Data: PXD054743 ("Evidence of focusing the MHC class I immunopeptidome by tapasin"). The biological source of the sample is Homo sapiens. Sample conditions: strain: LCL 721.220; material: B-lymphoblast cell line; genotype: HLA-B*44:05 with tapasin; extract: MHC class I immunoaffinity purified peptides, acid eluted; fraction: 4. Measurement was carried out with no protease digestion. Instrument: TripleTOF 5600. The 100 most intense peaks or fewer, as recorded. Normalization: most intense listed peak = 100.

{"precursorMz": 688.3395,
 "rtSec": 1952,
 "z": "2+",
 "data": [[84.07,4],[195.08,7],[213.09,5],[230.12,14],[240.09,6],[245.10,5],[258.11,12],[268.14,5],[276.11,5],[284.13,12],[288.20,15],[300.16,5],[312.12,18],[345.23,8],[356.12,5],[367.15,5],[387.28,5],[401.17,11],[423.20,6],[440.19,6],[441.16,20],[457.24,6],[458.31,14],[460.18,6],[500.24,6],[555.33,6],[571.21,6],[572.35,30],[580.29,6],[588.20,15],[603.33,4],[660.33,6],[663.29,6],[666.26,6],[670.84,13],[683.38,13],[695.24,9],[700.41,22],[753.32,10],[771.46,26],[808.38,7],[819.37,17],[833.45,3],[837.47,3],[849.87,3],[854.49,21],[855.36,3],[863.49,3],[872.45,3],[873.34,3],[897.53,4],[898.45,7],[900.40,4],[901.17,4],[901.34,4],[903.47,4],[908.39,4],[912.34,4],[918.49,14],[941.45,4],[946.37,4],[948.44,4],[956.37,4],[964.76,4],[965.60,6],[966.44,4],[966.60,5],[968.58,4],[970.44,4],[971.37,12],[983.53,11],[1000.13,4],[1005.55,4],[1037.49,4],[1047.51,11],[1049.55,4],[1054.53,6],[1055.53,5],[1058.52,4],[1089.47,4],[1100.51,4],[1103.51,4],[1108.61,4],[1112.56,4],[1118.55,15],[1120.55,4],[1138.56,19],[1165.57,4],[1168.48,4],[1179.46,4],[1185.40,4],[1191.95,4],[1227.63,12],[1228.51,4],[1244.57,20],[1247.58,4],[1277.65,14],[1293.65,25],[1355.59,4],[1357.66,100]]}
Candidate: QEAEM[Oxidation]AQNAVRL (99%)
Calculated monoisotopic mass: 1374.6562 Da; Precursor mass error: +6.0 ppm; Intensity explained: 36%; Cleavages seen: 11 of 11; Source protein: Catenin beta-1 (CTNNB1, P35222); Stretches of unproven order: none
Fragment matches: 240.09: b_2-18 | 258.11: b_2 | 288.20: y_2 | 312.12: b_3-17 | 387.28: y_3 | 441.16: b_4-17 | 458.31: y_4 | 555.33: y_5-17 | 572.35: y_5 | 588.20: b_5-17 | 683.38: y_6-17 | 700.41: y_6 | 771.46: y_7 | 854.49: y_8-64 | 901.34: b_8-17 | 918.49: y_8 | 971.37: b_9-18 | 983.53: y_9-64 | 1047.51: y_9 | 1118.55: y_10 | 1244.57: b_11 | 1247.58: y_11